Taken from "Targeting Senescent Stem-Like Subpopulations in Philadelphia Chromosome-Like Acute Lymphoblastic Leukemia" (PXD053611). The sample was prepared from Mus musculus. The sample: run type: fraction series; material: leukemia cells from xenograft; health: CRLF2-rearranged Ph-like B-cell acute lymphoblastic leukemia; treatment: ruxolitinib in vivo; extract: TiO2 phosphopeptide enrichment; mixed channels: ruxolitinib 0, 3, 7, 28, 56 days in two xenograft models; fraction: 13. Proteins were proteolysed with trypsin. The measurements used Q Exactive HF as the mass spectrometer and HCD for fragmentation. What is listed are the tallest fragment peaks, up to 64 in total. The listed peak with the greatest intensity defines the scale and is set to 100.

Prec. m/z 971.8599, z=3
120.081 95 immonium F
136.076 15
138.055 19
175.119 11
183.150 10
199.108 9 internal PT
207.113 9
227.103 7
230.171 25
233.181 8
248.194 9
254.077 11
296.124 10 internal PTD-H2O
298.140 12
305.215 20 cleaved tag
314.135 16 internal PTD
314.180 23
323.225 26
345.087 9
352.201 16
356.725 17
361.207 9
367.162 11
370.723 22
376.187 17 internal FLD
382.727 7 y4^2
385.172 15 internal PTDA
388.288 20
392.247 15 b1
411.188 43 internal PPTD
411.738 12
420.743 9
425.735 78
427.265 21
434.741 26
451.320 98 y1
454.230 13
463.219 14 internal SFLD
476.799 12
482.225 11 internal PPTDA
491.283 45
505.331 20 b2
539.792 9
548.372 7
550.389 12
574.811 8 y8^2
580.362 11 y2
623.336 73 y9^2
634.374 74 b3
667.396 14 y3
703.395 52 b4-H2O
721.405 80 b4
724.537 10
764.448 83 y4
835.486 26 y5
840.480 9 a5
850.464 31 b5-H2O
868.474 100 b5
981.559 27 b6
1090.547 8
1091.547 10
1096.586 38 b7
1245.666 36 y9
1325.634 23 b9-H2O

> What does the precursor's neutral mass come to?
Mass (neutral) 2912.558 Da, computed as (m/z − 1.00728) × 3.

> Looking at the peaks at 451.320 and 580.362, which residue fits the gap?
The gap comes to 129.042. The residue that fits is glutamate (E), residue mass 129.043.

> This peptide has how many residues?
Number of residues: 21.

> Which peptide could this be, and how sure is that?
1. (tmtpro)-SLESFLDC(cam)SLVLPPTDAPSEK(tmtpro) [90%]

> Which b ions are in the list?
b1, b2, b3, b4, b5, b6 and b7.

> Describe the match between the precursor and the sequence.
Calculated m/z: 971.8519; error: +8.2 ppm.

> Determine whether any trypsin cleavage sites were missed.
None present.

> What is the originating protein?
Band 3 anion transport protein (Slc4a1, P04919), residues 323 to 343.